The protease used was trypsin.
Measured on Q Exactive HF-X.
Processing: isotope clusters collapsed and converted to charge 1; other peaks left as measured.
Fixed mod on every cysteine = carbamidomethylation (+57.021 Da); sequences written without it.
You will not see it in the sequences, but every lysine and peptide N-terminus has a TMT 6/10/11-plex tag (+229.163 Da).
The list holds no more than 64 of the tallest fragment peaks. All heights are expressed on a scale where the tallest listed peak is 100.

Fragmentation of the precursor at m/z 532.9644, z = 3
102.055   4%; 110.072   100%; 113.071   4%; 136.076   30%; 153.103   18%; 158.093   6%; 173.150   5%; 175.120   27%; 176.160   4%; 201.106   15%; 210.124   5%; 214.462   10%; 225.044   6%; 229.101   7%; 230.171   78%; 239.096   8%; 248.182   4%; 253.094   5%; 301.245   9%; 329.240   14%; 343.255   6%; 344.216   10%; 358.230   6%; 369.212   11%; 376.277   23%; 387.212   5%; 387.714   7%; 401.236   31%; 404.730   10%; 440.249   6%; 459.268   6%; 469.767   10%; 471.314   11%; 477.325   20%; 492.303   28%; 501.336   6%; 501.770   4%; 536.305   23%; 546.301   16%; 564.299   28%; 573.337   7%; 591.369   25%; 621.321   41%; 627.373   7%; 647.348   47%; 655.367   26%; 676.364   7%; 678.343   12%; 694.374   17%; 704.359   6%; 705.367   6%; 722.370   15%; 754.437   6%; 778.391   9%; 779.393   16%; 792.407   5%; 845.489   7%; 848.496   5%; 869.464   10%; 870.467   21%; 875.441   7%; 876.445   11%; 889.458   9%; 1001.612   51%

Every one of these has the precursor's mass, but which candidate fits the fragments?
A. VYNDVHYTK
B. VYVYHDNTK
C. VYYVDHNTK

C
Count of matched b and y ions: 4 for A, 6 for B and 8 for C.

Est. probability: 99%
What each peak is:
110.072: immonium H
136.076: immonium Y
230.171: intact tag
301.245: a1+
329.240: b1+
376.277: y1+
477.325: y2+
492.303: b2+
591.369: y3+
627.373: a3+
655.367: b3+
754.437: b4+
869.464: b5+